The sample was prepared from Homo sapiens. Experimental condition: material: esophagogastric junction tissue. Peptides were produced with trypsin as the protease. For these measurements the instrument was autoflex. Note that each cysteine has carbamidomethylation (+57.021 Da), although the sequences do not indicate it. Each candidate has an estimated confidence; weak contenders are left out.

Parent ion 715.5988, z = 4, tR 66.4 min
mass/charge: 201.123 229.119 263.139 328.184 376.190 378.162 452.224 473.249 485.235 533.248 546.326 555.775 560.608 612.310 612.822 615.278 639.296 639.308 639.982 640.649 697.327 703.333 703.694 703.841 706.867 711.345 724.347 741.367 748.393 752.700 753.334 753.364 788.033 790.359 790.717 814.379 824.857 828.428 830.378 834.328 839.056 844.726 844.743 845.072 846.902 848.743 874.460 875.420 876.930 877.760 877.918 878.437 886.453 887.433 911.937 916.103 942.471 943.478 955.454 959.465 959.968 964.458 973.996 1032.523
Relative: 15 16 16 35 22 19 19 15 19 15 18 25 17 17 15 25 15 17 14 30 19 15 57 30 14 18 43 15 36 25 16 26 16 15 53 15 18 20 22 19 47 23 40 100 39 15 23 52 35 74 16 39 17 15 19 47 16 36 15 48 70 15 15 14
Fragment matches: y5 = 546.33; y10^2+ = 639.31; y11^2+ = 703.33; y14^2+ = 846.90; y15^2+ = 875.42; y17^2+ = 959.47; y17^3+ = 639.98; y20^3+ = 752.70; y22^3+ = 844.74; y23^3+ = 877.76; y24^3+ = 916.10; b2 = 229.12; b3 = 328.18; b7 = 828.43; b8 = 942.47; b10^2+ = 555.78; a2 = 201.12; p-17^4+ = 711.35; int(LSHN) = 452.22; y22^3+ iso1 = 845.07; y17^2+ iso1 = 959.97
Hits:
  LDVYLSHNPAGTSVQNM[Oxidation]FHWTQAVK, probable, 85%
  LDVYLSHNPAGTSVQNMFHW[Oxidation]TQAVK, outside chance, 5%
Modified residues: oxidation on M17; Precursor mass error: -5.2 ppm; Source protein: Gastric triacylglycerol lipase (LIPF, P07098); Species: Homo sapiens; Neutral mass: 2858.366 Da